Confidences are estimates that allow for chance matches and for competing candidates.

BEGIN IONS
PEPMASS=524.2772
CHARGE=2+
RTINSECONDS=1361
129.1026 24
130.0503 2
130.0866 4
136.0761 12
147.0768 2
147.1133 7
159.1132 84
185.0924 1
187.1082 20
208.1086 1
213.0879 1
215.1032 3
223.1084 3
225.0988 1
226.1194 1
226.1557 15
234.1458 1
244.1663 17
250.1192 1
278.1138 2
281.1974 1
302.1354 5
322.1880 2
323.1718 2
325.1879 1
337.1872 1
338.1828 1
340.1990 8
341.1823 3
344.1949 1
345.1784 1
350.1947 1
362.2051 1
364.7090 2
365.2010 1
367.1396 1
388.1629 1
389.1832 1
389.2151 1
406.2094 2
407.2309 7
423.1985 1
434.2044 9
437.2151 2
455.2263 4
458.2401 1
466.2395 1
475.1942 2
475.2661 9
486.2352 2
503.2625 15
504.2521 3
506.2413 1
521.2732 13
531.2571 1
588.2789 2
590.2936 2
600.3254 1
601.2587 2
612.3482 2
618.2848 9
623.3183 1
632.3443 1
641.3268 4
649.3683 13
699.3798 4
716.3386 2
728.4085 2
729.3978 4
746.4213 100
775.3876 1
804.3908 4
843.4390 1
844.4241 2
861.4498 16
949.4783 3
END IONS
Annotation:
- y1+, 147.1133
- y2+, 244.1663
- y3+, 407.2309
- y4+, 521.2732
- y5+, 649.3683
- y5++, 325.1879
- y6+, 746.4213
- y7+, 861.4498
- b2+, 187.1082
- b3+, 302.1354
- b6+, 641.3268
- b7+, 804.3908
- y1-H2O+, 129.1026
- y1-NH3+, 130.0866
- y2-H2O+, 226.1557
- y4-H2O+, 503.2625
- y4-NH3+, 504.2521
- y5-NH3+, 632.3443
- y6-NH3+, 729.3978
- y6-NH3++, 365.2010
- y7-H2O+, 843.4390
- y7-NH3+, 844.4241
- b6-H2O+, 623.3183
- a2+, 159.1132
- DP-CO internal, 185.0924
- DP internal, 213.0879
- VD internal, 215.1032
- NY-CO internal, 250.1192
- NY internal, 278.1138
- PKN internal, 340.1990
- DPK internal, 341.1823
- KNY internal, 406.2094
- DPKN internal, 455.2263
- immonium Y, 136.0761
Proposed peptide: SVDPKNYPK
Match confidence: secure
Modified residues: none; Formula: C47H74N12O15; Mass error: +0.2 ppm; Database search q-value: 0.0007; Organism: Homo sapiens; Neutral mass: 1046.540 Da; Order not fixed by the main ion series: S1-V2

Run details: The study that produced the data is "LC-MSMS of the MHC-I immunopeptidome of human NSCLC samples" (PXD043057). The sample originates from Homo sapiens. Recorded for this sample: material: lung tumor tissue; clinical group: non-small cell lung carcinoma; extract: MHC class I immunoprecipitation (W6/32), eluted peptides. Protease treatment was omitted before the peptides were measured. Data were collected on orbitrap.